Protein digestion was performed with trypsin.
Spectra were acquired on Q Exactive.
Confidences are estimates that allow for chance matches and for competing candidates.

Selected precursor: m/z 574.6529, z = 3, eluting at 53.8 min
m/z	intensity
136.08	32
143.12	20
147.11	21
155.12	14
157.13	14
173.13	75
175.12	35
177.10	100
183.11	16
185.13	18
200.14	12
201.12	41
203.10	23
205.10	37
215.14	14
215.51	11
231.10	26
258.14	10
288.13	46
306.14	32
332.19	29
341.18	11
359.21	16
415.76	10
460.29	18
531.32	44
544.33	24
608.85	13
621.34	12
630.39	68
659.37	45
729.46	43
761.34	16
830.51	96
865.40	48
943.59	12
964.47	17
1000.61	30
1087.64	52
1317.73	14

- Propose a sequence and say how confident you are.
  GFTVTESGITVVAKGQK
Probability correct: 0.99
Other candidates: nothing close

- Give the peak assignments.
  y(1)+ = 147.11, y(3)+ = 332.19, y(4)+ = 460.29, y(5)+ = 531.32, y(6)+ = 630.39, y(7)+ = 729.46, y(8)+ = 830.51, y(8)++ = 415.76, y(9)+ = 943.59, y(10)+ = 1000.61, y(11)+ = 1087.64, y(11)++ = 544.33, y(12)++ = 608.85, y(13)+ = 1317.73, y(13)++ = 659.37, b(2)+ = 205.10, b(3)+ = 306.14, y(2)-NH3+ = 258.14, b(3)-H2O+ = 288.13, b(8)-H2O+ = 761.34, a(2)+ = 177.10, internal TV-CO = 173.13, internal TV-H2O = 183.11, internal AK = 200.14, internal TV = 201.12, internal TE-CO = 203.10, internal IT = 215.14, internal TE = 231.10

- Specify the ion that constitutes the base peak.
  At m/z 177.10: a(2)+, corresponding to the first 2 residues (GF), charge 1+, minus CO.

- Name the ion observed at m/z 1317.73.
  Ion y(13)+ is the peak at m/z 1317.73: the last 13 residues (TESGITVVAKGQK), charge 1+.

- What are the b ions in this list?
  b2 and b3.

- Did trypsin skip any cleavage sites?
  missed=1; after K14.